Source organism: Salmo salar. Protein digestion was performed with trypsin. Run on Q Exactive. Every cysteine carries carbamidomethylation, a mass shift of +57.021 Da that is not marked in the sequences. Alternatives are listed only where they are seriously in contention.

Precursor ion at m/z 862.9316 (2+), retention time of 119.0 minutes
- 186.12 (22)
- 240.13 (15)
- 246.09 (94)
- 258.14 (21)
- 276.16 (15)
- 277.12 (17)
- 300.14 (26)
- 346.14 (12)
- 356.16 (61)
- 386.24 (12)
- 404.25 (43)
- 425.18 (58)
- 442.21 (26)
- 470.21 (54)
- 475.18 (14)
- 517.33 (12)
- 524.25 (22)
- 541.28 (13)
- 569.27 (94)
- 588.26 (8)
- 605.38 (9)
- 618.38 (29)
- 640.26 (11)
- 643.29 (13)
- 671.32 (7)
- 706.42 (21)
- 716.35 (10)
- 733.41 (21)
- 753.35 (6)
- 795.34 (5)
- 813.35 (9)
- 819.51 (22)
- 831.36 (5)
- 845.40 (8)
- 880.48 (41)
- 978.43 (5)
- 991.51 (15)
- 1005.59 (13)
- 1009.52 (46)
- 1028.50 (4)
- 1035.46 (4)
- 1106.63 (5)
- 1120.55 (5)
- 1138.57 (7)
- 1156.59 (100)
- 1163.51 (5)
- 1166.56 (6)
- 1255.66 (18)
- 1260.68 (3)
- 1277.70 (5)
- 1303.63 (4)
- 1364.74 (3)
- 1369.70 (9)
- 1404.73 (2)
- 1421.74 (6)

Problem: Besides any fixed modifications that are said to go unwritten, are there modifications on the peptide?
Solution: Yep: cyclisation to pyroglutamate on the N-terminus.

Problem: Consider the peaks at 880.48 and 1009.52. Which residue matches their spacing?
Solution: The spacing comes out at 129.04. That corresponds to glutamate (E), residue mass 129.04.

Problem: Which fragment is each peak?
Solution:
ion	m/z
y2 +EK	276.16
y3 +K	404.25
y4 +I	517.33
y5 +T	618.38
y6 +D	733.41
y7 +F	880.48
y8 +E	1009.52
y9 +F	1156.59
y10 +V	1255.66
y11 +N	1369.70
b3 +(-17.03)-QIM	356.16
b4 +N	470.21
b5 +V	569.27
b6 +F	716.35
y2-H2O	258.14
y3-H2O	386.24
y8-H2O	991.51
y9-H2O	1138.57
a4	442.21
a5	541.28
internal MN	246.09
internal FE	277.12

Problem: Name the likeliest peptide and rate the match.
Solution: (-17.03)-QIMNVFEFDTIKEK (almost certain)

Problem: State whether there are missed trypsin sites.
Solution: The sequence shows 1: after K12.

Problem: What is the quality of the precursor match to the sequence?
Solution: We calculate m/z 862.9318, so the error is -0.3 ppm.

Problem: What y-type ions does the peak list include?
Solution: y2, y3, y4, y5, y6, y7, y8, y9, y10 and y11.